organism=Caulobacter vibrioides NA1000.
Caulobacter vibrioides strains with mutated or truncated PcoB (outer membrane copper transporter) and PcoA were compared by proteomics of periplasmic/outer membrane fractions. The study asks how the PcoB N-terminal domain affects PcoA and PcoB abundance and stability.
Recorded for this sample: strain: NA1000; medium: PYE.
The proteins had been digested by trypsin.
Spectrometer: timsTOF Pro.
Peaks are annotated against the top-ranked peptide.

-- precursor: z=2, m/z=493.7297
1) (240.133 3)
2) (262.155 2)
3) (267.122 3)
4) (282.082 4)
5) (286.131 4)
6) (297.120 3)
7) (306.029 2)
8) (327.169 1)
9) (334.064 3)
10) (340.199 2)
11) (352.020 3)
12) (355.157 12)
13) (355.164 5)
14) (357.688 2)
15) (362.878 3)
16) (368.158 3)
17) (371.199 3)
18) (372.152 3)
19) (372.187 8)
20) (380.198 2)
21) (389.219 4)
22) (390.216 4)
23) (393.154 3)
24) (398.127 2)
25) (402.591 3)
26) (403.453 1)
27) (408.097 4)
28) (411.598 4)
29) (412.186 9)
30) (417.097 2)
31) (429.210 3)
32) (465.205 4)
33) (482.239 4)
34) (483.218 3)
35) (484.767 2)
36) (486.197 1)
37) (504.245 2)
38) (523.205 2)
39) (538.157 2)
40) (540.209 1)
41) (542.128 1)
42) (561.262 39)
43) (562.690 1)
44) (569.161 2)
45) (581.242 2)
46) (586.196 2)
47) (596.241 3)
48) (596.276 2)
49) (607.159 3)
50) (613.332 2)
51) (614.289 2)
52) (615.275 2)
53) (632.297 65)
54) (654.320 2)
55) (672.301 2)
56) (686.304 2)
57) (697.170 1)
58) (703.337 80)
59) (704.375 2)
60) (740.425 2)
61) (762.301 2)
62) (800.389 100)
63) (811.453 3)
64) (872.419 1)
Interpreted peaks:
mz,ion
800.389,y9
703.337,y8
632.297,y7
561.262,y6
372.187,y4-NH3
355.164,b4
465.205,b6-H2O
389.219,y4
483.218,b6
240.133,internal-APA
372.152,internal-AGDQ
504.245,y5
614.289,y7-H2O
615.275,y7-NH3
686.304,y8-NH3
327.169,a4
Peptide: DAPAAGDQGGK
Confidence in the match: 0.99
PTMs: none; Molecular formula: C39H63N13O17; Protein's organism: Caulobacter vibrioides; Neutral mass: 985.445 Da